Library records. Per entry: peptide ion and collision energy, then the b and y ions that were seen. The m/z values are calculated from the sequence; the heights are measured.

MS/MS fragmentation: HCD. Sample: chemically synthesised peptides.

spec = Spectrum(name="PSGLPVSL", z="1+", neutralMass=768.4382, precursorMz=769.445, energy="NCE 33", ions={185.092: (600, "b2"), 219.134: (1300, "y2"), 242.114: (4600, "b3"), 318.202: (400, "y3"), 355.198: (4600, "b4"), 415.255: (10000, "y4"), 452.250: (1600, "b5"), 528.339: (300, "y5"), 551.319: (1400, "b6"), 638.351: (600, "b7")})

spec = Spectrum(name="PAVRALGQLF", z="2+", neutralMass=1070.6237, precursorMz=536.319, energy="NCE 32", ions={166.086: (2600, "y1"), 169.097: (600, "b2"), 279.170: (1600, "y2"), 304.698: (300, "b6++"), 333.208: (200, "b7++"), 397.238: (3301, "b8++"), 424.267: (400, "b4"), 453.780: (300, "b9++"), 495.304: (300, "b5"), 608.388: (1100, "b6"), 665.409: (1700, "b7"), 793.468: (10000, "b8"), 804.473: (300, "y7"), 903.541: (600, "y8"), 906.552: (1700, "b9"), 974.578: (600, "y9")})

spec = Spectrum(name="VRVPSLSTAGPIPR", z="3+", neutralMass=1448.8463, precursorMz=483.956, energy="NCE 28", ions={175.119: (200, "y1"), 241.658: (1700, "y4++"), 256.177: (200, "b2"), 270.169: (1000, "y5++"), 272.172: (1600, "y2"), 305.687: (100, "y6++"), 326.711: (500, "b6++"), 355.245: (300, "b3"), 370.227: (400, "b7++"), 385.256: (400, "y3"), 420.751: (200, "b8++"), 482.309: (4500, "y4"), 484.780: (400, "b10++"), 539.330: (10000, "y5"), 610.367: (2800, "y6"), 652.414: (2800, "b6"), 711.415: (1100, "y7"), 739.446: (1000, "b7"), 798.447: (600, "y8"), 840.494: (900, "b8"), 911.531: (400, "y9"), 968.552: (600, "b10")})

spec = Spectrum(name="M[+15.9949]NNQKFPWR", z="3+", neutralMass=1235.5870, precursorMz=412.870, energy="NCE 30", ions={175.119: (1500, "y1"), 229.629: (1700, "y3++"), 262.086: (400, "b2"), 303.163: (300, "y4++"), 361.198: (1300, "y2"), 376.129: (300, "b3"), 458.251: (10000, "y3"), 488.262: (200, "y7++"), 504.187: (400, "b4"), 545.283: (300, "y8++"), 605.319: (2200, "y4"), 733.414: (500, "y5")})

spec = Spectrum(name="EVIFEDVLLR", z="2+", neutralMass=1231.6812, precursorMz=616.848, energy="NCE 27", ions={175.119: (800, "y1"), 229.118: (5898, "b2"), 288.203: (900, "y2"), 342.202: (1400, "b3"), 401.287: (1200, "y3"), 446.250: (1400, "y7++"), 489.271: (200, "b4"), 500.355: (1200, "y4"), 502.792: (1200, "y8++"), 615.382: (3799, "y5"), 744.425: (6299, "y6"), 891.493: (10000, "y7"), 1004.578: (5000, "y8")})